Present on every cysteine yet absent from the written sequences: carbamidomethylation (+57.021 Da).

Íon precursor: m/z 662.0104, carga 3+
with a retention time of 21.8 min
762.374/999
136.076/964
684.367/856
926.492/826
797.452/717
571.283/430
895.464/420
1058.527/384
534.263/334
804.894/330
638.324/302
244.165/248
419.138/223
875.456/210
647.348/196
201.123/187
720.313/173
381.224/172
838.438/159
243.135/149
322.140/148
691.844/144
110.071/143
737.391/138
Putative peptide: RVEADLLEYGTVEQHPK
Certainty: 99%
Modifications: none | Monoisotopic mass: 1983.0062 Da | Error: +1.6 ppm | Intensity explained: 71% | Cleavages seen: 10 of 16 | Stretches of unproven order: R1-D5, E13-Q14, P16-K17
Fragment assignments:
- 110.071: immonium H
- 136.076: immonium Y
- 201.123: internal TV
- 243.135: internal LE
- 244.165: y2
- 322.140: internal YGT
- 381.224: y3
- 571.283: b5
- 638.324: y5
- 684.367: b6
- 737.391: y6
- 797.452: b7
- 838.438: y7
- 895.464: y8
- 926.492: b8
- 1058.527: y9

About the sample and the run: Recorded for this sample: material: biological traces on historical clothing; extract: SDS-PAGE single band, trypsin digest. Peptides were produced with trypsin as the protease. For these measurements the instrument was Orbitrap Astral.